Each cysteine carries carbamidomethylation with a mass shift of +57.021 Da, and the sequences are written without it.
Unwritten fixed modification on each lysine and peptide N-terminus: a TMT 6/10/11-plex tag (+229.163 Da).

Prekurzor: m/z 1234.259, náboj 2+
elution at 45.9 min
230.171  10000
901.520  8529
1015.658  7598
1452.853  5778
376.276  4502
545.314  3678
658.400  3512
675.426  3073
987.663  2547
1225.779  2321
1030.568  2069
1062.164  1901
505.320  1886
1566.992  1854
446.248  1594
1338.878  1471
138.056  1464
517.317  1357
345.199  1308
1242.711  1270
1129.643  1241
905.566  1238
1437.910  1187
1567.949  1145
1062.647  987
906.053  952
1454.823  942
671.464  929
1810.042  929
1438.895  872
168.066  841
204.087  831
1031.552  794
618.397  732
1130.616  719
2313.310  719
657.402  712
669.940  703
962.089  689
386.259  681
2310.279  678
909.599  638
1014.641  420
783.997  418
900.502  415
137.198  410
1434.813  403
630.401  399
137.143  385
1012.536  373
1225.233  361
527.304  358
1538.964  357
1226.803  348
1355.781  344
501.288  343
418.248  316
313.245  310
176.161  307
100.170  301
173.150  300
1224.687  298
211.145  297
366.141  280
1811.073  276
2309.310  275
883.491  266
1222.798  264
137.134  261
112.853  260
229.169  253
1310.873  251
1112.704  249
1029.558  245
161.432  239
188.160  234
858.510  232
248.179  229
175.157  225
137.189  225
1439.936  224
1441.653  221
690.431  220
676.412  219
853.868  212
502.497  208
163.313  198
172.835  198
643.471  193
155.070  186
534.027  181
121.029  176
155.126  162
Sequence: DTVIKPLLVEPEGLEK (prob. 0.99)
Modifications: only the fixed ones; Formula: C105[13C]12H198N21[15N]3O32; Calculated monoisotopic mass: 2466.4918 Da; Explained intensity: 75%; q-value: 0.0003; Protein: Alpha-2-macroglobulin (A2M, P01023); Taxon: Homo sapiens; Order taken from the database: P11-E12
Marked peaks: 211.15 is internal PL, 230.17 is intact tag, 345.20 is b1, 376.28 is y1, 418.25 is a2, 446.25 is b2, 505.32 is y2, 517.32 is a3, 527.30 is b3-H2O, 545.31 is b3, 618.40 is y3, 630.40 is a4, 657.40 is y4-H2O, 658.40 is b4, 669.94 is b8++, 671.46 is internal TVIK, 675.43 is y4, 784.00 is b10++, 901.52 is y6, 905.57 is y12++, 962.09 is y13++, 987.66 is a5, 1012.54 is y7-H2O, 1015.66 is b5, 1030.57 is y7, 1062.16 is y15++, 1112.70 is b6, 1129.64 is y8, 1224.69 is y9-H2O, 1225.23 is precursor-H2O++, 1225.78 is b7, 1242.71 is y9, 1338.88 is b8, 1355.78 is y10, 1434.81 is y11-H2O, 1452.85 is y11, 1566.99 is b10

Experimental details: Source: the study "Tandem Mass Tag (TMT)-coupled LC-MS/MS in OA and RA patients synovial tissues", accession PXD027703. Species sampled: Homo sapiens. Sample conditions: run type: fraction series; material: synovial tissue; mixed groups: rheumatoid arthritis pools and osteoarthritis pools; extract: high pH reversed-phase peptide fraction. The enzyme used for digestion was trypsin. The peptide ions were fragmented by HCD; the mass spectrometer was Q Exactive.